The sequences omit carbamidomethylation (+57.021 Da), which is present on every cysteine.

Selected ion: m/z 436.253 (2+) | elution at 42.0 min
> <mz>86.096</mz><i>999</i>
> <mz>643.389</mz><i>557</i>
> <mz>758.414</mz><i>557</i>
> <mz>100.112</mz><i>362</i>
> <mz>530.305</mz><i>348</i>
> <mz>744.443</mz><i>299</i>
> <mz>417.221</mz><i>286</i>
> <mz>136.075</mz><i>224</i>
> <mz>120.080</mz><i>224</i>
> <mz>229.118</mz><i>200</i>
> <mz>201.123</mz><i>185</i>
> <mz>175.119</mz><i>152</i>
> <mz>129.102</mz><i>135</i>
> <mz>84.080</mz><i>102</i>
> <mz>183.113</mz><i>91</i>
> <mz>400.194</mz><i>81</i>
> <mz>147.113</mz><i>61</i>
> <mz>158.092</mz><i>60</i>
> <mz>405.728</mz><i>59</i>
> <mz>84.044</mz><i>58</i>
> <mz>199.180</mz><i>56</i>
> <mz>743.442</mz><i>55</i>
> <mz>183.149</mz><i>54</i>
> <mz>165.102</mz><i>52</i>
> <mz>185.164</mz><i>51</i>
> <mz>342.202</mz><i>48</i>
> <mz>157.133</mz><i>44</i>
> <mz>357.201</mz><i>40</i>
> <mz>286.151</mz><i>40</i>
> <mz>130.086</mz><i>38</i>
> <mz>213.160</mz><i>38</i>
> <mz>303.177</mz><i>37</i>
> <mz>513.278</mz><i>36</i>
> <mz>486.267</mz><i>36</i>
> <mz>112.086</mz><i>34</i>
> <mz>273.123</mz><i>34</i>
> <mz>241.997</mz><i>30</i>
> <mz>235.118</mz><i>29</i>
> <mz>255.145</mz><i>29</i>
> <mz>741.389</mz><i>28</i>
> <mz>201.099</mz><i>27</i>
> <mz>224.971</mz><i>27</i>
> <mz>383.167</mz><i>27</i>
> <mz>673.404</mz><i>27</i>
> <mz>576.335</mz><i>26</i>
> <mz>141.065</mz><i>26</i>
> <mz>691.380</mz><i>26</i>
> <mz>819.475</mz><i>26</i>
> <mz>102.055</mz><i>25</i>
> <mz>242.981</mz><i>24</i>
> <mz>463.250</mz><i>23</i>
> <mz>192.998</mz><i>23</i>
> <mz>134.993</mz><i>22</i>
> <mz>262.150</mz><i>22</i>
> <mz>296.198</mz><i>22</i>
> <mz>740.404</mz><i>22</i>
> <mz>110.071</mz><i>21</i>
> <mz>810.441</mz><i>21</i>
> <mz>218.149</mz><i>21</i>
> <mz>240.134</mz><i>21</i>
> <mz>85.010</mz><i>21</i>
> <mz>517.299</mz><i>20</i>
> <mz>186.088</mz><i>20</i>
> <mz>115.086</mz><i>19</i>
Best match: IDLLNQR
Confidence in the match: near certain, 99%
Chemical formula: C37H66N12O12 | Calculated mass: 870.4923 Da | Share of listed intensity explained: 58% | Cleavages seen: 6 of 6 | Protein match: Endoplasmic reticulum transmembrane protein (KIW84_070297, A0A9D4VGC5) | Protein positions: 141-147 | Protein's organism: Pisum sativum | Stretches of unproven order: none
Assignments:
| m/z | ion |
|---|---|
| 86.10 | L/I immonium |
| 643.39 | y5 |
| 758.41 | y6 |
| 530.31 | y4 |
| 417.22 | y3 |
| 229.12 | b2 |
| 201.12 | a2 |
| 175.12 | y1 |
| 400.19 | y3-NH3 |
| 158.09 | y1-NH3 |
| 84.04 | Q-NH3 immonium |
| 342.20 | b3 |
| 286.15 | y2-NH3 |
| 303.18 | y2 |
| 513.28 | y4-NH3 |
| 112.09 | R-NH3 immonium |
| 741.39 | y6-NH3 |
| 740.40 | y6-H2O |

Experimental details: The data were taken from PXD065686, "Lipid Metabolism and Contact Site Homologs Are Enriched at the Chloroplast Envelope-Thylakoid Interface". In terms of species, the sample is from Lathyrus oleraceus. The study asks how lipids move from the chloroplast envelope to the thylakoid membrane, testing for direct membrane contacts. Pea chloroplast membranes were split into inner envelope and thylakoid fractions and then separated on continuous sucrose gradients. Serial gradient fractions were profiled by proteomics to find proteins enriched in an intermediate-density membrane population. Experimental condition: material: chloroplast membrane fraction; extract: sucrose gradient membrane fraction, in-gel tryptic digest. The digestion used trypsin. Instrument | Orbitrap Eclipse.